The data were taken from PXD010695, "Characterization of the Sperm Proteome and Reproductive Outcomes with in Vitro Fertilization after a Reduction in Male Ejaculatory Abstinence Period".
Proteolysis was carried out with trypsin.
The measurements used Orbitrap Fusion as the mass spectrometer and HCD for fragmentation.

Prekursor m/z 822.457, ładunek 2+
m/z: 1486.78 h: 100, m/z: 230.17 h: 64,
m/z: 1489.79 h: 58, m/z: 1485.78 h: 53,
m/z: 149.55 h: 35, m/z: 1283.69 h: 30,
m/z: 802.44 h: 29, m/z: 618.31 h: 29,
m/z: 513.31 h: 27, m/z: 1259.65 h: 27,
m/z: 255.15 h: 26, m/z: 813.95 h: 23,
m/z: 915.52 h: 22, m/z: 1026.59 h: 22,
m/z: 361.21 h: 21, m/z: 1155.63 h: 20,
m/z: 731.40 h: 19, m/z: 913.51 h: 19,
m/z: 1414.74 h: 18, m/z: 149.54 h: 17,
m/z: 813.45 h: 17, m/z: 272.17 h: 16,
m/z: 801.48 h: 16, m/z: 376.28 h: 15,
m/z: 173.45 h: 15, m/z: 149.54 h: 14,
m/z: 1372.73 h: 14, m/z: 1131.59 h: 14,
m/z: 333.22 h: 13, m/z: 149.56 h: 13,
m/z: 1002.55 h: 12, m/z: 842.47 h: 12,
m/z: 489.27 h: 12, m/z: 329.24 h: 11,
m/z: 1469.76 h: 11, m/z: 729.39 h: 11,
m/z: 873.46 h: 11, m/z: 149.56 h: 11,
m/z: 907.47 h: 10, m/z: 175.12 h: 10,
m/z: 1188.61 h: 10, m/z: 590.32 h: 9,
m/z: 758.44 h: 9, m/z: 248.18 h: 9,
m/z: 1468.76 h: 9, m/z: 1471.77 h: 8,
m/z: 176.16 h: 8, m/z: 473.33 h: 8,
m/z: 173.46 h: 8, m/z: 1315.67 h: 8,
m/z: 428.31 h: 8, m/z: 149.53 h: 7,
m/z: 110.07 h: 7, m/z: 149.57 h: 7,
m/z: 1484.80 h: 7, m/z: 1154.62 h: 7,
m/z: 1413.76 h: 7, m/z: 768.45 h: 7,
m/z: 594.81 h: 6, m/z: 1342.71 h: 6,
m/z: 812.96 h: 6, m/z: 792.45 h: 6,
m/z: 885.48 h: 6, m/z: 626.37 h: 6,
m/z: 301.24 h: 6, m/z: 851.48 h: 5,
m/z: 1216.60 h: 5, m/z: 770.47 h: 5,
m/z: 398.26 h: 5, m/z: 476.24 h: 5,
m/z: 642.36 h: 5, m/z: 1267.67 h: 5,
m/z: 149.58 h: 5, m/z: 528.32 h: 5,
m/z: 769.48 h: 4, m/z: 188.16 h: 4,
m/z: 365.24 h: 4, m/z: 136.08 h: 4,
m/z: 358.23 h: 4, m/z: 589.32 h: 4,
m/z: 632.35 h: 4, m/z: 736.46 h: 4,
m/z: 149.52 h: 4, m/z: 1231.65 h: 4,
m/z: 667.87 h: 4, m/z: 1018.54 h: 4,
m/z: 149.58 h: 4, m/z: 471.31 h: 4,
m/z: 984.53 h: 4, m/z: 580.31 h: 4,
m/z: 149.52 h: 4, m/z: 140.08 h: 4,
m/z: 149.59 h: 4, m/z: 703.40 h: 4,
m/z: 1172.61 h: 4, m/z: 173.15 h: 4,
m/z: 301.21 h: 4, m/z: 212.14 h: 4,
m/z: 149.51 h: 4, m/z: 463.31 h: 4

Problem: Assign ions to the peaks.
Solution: 175.12 [y1]; 272.17 [y2]; 513.31 [y5]; 642.36 [y6]; 729.39 [y7]; 842.47 [y8]; 913.51 [y9]; 1026.59 [y10]; 1155.63 [y11]; 1283.69 [y12]; 361.21 [b1]; 489.27 [b2]; 618.31 [b3]; 731.40 [b4]; 802.44 [b5]; 915.52 [b6]; 1002.55 [b7]; 1131.59 [b8]; 1188.61 [b9]; 1259.65 [b10]; 1372.73 [b11]; 255.15 [y2-NH3]; 984.53 [b7-H2O]; 333.22 [a1]; 590.32 [a3]; 703.40 [a4]; 1231.65 [a10]; 813.45 [precursor-H2O^2]; 230.17 [cleaved tag]; 813.95 [precursor-H2O^2 M+1]

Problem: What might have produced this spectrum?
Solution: (+229.16)-MQELALSEGALPR (secure)

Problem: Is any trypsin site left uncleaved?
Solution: None.